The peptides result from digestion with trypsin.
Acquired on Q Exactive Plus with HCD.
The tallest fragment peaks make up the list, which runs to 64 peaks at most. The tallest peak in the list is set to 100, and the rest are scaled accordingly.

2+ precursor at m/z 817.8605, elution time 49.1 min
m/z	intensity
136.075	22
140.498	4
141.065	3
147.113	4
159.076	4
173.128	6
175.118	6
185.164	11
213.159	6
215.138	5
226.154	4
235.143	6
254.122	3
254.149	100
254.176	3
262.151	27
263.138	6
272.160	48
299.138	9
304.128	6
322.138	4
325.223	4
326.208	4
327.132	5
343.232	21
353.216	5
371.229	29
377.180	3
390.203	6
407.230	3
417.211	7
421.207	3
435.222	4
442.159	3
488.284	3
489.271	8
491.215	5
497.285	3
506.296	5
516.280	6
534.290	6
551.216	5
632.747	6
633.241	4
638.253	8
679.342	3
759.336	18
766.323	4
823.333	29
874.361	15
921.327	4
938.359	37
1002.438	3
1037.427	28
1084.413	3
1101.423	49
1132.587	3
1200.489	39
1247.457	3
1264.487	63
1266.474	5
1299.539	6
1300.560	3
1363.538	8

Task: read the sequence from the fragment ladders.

With a charge of 2+, the precursor at m/z 817.8605 amounts to 1633.706 Da as a neutral molecule.

y ladder, read from the C-terminal end, beginning with water plus a proton (19.018):
y1 175.118: +156.100 = R
y2 262.151: +87.033 = S
y3 377.180: +115.029 = D
y4 491.215: +114.035 = N
y5 638.253: +147.038 = M(+15.99)
y7 823.333: +185.080 = a gap that could be A + N, or G + Q
y8 938.359: +115.026 = D
y9 1101.423: +163.064 = Y
y10 1264.487: +163.064 = Y
Interval from the last y ion to the full peptide (MH+): 370.23 = unidentified residues

Starting from a proton (1.007), the b series reads from the N-terminus:
b2 159.076: +158.069 = a gap that could be A + S, or G + T
b3 272.160: +113.084 = L/I
b4 371.229: +99.069 = V
b5 534.290: +163.061 = Y

What the steps support is {158.069}LVYYD{185.080}M(+15.99)NDSR; they leave the rest open. Read L as L or I.

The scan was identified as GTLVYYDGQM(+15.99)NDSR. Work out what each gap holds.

158.069 = GT (calculated 158.069)
185.080 = GQ (calculated 185.080)
The whole peptide comes to 1633.704 Da, against 1633.706 measured.

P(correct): 99%
Annotated peaks: 175.118 y(1), 262.151 y(2), 377.180 y(3), 491.215 y(4), 638.253 y(5), 823.333 y(7), 938.359 y(8), 1101.423 y(9), 551.216 y(9)++, 1264.487 y(10), 632.747 y(10)++, 159.076 b(2), 272.160 b(3), 371.229 b(4), 534.290 b(5), 759.336 y(7)-CH4SO, 874.361 y(8)-CH4SO, 921.327 y(8)-NH3, 1037.427 y(9)-CH4SO, 1200.489 y(10)-CH4SO, 1247.457 y(10)-NH3, 141.065 b(2)-H2O, 254.149 b(3)-H2O, 353.216 b(4)-H2O, 516.280 b(5)-H2O, 679.342 b(6)-H2O, 343.232 a(4), 506.296 a(5), 185.164 LV-CO internal, 213.159 LV internal, 215.138 TL internal, 235.143 VY-CO internal, 263.138 VY internal, 299.138 YY-CO internal, 327.132 YY internal, 442.159 YYD internal, 136.075 Y immonium